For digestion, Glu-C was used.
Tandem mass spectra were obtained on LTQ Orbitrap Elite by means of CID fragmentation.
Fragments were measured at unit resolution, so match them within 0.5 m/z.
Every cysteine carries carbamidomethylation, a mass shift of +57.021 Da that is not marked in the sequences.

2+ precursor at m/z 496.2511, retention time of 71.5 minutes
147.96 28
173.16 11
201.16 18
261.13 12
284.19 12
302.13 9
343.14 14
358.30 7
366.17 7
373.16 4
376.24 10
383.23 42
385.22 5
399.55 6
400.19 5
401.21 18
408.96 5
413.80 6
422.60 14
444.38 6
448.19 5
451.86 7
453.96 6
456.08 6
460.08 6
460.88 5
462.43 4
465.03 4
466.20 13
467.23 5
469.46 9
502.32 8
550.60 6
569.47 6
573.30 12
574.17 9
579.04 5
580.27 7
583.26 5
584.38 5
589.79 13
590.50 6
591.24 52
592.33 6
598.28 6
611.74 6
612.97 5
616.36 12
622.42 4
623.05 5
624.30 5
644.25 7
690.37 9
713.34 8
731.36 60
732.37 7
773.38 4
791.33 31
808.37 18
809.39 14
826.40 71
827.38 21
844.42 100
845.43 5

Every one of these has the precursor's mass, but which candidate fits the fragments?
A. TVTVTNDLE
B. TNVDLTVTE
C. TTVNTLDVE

The peptide is TVTVTNDLE (A).

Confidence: confident, 99%
Peaks accounted for: y1 (147.96), a2 (173.16), b2 (201.16), y2 (261.13), b3-18 (284.19), b3 (302.13), y3 (376.24), b4-18 (383.23), b4 (401.21), b5 (502.32), y5-18 (573.30), y5 (591.24), y5 13C (592.33), b6-18 (598.28), b6 (616.36), y6 (690.37), b7-18 (713.34), b7 (731.36), b7 13C (732.37), y7-18 (773.38), y7 (791.33), b8-18 (826.40), b8 (844.42), b8 13C (845.43)